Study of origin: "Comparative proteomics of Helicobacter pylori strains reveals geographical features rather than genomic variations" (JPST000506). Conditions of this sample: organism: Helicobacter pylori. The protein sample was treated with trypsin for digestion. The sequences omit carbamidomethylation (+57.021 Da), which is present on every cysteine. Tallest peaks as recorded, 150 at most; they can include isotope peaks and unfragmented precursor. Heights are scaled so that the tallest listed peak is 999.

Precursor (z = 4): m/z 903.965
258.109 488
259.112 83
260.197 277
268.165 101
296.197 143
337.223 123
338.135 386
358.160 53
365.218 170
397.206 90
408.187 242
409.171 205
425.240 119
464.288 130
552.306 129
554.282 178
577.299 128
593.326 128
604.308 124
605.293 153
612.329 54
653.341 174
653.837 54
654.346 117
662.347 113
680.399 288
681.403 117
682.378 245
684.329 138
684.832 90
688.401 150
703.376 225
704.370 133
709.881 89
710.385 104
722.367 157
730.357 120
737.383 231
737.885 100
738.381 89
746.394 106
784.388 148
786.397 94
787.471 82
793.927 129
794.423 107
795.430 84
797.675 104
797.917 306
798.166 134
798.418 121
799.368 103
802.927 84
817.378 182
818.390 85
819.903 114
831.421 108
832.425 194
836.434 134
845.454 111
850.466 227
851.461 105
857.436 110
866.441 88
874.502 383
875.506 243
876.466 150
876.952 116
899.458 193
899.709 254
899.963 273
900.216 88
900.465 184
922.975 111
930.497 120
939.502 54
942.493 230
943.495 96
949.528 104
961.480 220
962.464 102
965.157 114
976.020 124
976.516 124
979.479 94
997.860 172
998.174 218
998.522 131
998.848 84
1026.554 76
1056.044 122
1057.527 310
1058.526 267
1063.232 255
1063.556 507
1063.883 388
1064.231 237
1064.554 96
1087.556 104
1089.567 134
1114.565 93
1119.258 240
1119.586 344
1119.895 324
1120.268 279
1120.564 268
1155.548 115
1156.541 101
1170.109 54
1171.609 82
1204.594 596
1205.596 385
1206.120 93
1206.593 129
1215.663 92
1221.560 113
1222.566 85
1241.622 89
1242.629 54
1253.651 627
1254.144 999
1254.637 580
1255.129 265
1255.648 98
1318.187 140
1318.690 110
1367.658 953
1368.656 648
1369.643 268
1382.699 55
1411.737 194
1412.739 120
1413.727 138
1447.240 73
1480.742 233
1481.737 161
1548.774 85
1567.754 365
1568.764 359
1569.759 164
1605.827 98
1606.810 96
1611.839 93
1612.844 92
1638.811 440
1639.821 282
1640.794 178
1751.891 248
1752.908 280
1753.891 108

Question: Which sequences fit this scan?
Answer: QEPAPVVEEKPAVESGTIIASIYFDFDKYEIK
Match probability: 0.99

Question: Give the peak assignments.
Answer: y2+ +IK (260.20), y4+ +YE (552.31), y5+ +K (680.40), y7+ +FD (942.49), y8+ +D (1057.53), y9+ +F (1204.59), y10+ +Y (1367.66), y10++ (684.33), y11+ +I (1480.74), y12+ +S (1567.75), y12++ (784.39), y13+ +A (1638.81), y13++ (819.90), y14+ +I (1751.89), y14++ (876.47), y22++ (1253.65), y26+++ (997.86), y28+++ +PV (1063.23), y30+++ +PA (1119.26), b2+ +QE (258.11), b9+ (979.48), b10++ +K (554.28), b3-NH3+ (338.14), b4-H2O+ (408.19), b4-NH3+ (409.17), b6-H2O+ (604.31), b6-NH3+ (605.29), b7-H2O+ (703.38), b7-NH3+ (704.37), b8-H2O+ (832.43), b9-H2O+ (961.48), b9-NH3+ (962.46), b10-H2O+ (1089.57), b17-NH3++ (866.44), b18-NH3++ (922.98), prec-H2O++++ (899.46), prec-NH3++++ (899.71), internal APV (268.17), internal PVV (296.20), internal VEE (358.16), internal PAPV (365.22), internal PAVE (397.21), internal PVVE (425.24), internal PAPVV (464.29), internal PVVEEK (682.38), b2+ 13C (259.11), y5+ 13C (681.40), y10++ 13C (684.83), prec-NH3++++ 13C (899.96), prec-NH3++++ 13C2 (900.22), prec-NH3++++ 13C3 (900.47), y7+ 13C (943.50), y8+ 13C (1058.53), y30+++ 13C (1119.59), y9+ 13C (1205.60), y9+ 13C2 (1206.59), y22++ 13C (1254.14), y22++ 13C2 (1254.64), y22++ 13C3 (1255.13), y10+ 13C (1368.66), y11+ 13C (1481.74), y12+ 13C (1568.76), y12+ 13C2 (1569.76), y13+ 13C (1639.82), y14+ 13C (1752.91)

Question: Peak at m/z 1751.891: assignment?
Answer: Assignment for m/z 1751.891: y14+, i.e. the last 14 residues (IASIYFDFDKYEIK), charge 1+.

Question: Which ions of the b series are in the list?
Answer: b2, b9 and b10.

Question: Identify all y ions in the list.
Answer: y2, y4, y5, y7, y8, y9, y10, y11, y12, y13, y14, y22, y26, y28 and y30.

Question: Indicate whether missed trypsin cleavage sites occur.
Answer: 1 skipped, after K28.